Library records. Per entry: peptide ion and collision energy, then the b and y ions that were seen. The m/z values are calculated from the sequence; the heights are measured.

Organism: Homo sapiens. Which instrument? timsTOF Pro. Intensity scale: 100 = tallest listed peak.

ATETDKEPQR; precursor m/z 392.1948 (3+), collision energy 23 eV
m=303.178;h=38 y2
m=400.230;h=68 y3
m=437.225;h=35 y7++
m=501.746;h=65 y8++
m=529.273;h=66 y4
m=552.270;h=100 y9++
m=657.368;h=84 y5
m=772.395;h=70 y6
m=873.442;h=41 y7

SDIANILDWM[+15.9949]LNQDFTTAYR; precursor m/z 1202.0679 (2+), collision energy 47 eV
m=338.182;h=100 y2
m=409.219;h=63 y3
m=501.230;h=60 b5
m=510.267;h=31 y4
m=611.315;h=99 y5
m=614.314;h=34 b6
m=842.425;h=99 b8
m=1001.469;h=51 y8
m=1115.512;h=57 y9
m=1228.596;h=59 y10
m=1402.667;h=41 b12
m=1645.753;h=16 b14

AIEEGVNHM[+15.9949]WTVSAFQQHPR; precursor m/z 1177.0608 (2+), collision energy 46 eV
m=409.231;h=100 y3
m=599.304;h=72 b6
m=665.348;h=17 y5
m=713.346;h=64 b7
m=812.416;h=36 y6
m=850.405;h=45 b8
m=883.453;h=46 y7
m=970.485;h=65 y8
m=1383.636;h=80 b12

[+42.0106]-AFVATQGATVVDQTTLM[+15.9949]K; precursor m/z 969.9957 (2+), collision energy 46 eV
m=261.123;h=72 b2
m=294.148;h=16 y2
m=360.192;h=100 b3
m=407.232;h=45 y3
m=431.229;h=100 b4
m=508.280;h=34 y4
m=532.277;h=89 b5
m=609.328;h=18 y5
m=660.335;h=23 b6
m=717.357;h=20 b7
m=737.386;h=43 y6
m=788.394;h=21 b8
m=852.413;h=42 y7
m=889.441;h=8 b9
m=951.482;h=53 y8
m=1050.550;h=8 y9
m=1087.578;h=9 b11
m=1151.598;h=19 y10
m=1222.635;h=9 y11
m=1279.656;h=21 y12
m=1407.715;h=3 y13
m=1508.762;h=11 y14

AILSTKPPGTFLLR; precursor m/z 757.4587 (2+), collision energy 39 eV
m=185.128;h=14 b2
m=298.213;h=26 b3
m=385.245;h=18 b4
m=486.292;h=16 b5
m=548.355;h=9 y4
m=614.387;h=17 b6
m=649.403;h=18 y5
m=706.425;h=14 y6
m=711.440;h=7 b7
m=803.477;h=20 y7
m=900.530;h=100 y8
m=1028.625;h=11 y9
m=1129.673;h=6 y10
m=1216.705;h=14 y11
m=1226.714;h=6 b12
m=1329.789;h=10 y12
m=1339.798;h=9 b13

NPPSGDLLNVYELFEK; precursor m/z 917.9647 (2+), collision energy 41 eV
m=212.103;h=47 b2
m=276.155;h=81 y2
m=309.156;h=60 b3
m=396.188;h=34 b4
m=423.224;h=69 y3
m=453.209;h=51 b5
m=536.308;h=44 y4
m=568.236;h=28 b6
m=665.350;h=60 y5
m=681.320;h=65 b7
m=794.404;h=65 b8
m=828.414;h=100 y6
m=908.447;h=37 b9
m=927.482;h=29 y7
m=1007.516;h=24 b10
m=1041.525;h=44 y8
m=1154.609;h=9 y9
m=1267.693;h=33 y10
m=1412.706;h=50 b13
m=1439.742;h=48 y12
m=1623.826;h=22 y14

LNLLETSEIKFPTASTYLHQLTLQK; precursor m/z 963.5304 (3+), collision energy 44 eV
m=341.218;h=59 b3
m=388.255;h=66 y3
m=434.256;h=100 y7++
m=489.303;h=46 y4
m=583.345;h=48 b5
m=730.446;h=12 y6
m=800.938;h=61 y14++
m=938.520;h=56 y16++
m=980.589;h=85 y8
m=1080.073;h=26 b19++
m=1144.102;h=53 b20++
m=1153.623;h=42 y20++
m=1218.145;h=46 y21++
m=1307.710;h=22 b23++

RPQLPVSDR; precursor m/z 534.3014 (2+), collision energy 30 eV
m=254.161;h=37 b2
m=377.178;h=32 y3
m=382.220;h=71 b3
m=476.246;h=31 y4
m=495.304;h=100 b4
m=573.299;h=65 y5
m=592.357;h=25 b5
m=686.383;h=44 y6
m=691.425;h=16 b6
m=778.457;h=34 b7
m=814.442;h=7 y7
m=893.484;h=70 b8
m=911.495;h=40 y8

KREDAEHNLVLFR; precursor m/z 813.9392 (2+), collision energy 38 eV
m=285.203;h=54 b2
m=529.273;h=100 b4
m=729.353;h=51 b6
m=866.411;h=86 b7
m=898.526;h=74 y7
m=1093.538;h=62 b9
m=1098.605;h=61 y9
m=1342.675;h=15 y11
m=1452.759;h=82 b12

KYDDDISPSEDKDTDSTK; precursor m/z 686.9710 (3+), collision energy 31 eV
m=248.160;h=14 y2
m=335.193;h=37 y3
m=397.698;h=60 y7++
m=407.193;h=37 b3
m=419.185;h=37 b7++
m=450.219;h=6 y4
m=455.212;h=58 y8++
m=511.227;h=34 b9++
m=519.733;h=51 y9++
m=522.219;h=47 b4
m=551.267;h=31 y5
m=563.249;h=15 y10++
m=611.775;h=100 y11++
m=633.262;h=16 b11++
m=637.246;h=82 b5
m=655.291;h=85 y12++
m=666.294;h=56 y6
m=697.310;h=57 b12++
m=711.833;h=52 y13++
m=750.330;h=36 b6
m=754.823;h=19 b13++
m=769.347;h=32 y14++
m=794.389;h=16 y7
m=826.860;h=46 y15++
m=837.362;h=76 b7
m=862.860;h=39 b15++
m=884.374;h=58 y16++
m=909.416;h=25 y8
m=965.905;h=34 y17++
m=1021.447;h=14 b9
m=1038.459;h=27 y9
m=1125.491;h=23 y10
m=1150.490;h=23 b10
m=1222.543;h=35 y11
m=1309.575;h=29 y12

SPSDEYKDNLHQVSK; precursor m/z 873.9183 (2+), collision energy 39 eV
m=234.145;h=90 y2
m=333.213;h=84 y3
m=387.151;h=25 b4
m=461.272;h=40 y4
m=516.194;h=100 b5
m=598.331;h=12 y5
m=679.257;h=16 b6
m=825.458;h=30 y7
m=922.379;h=58 b8
m=940.485;h=52 y8
m=1068.580;h=64 y9
m=1286.565;h=70 b11
m=1360.686;h=14 y11
m=1414.623;h=39 b12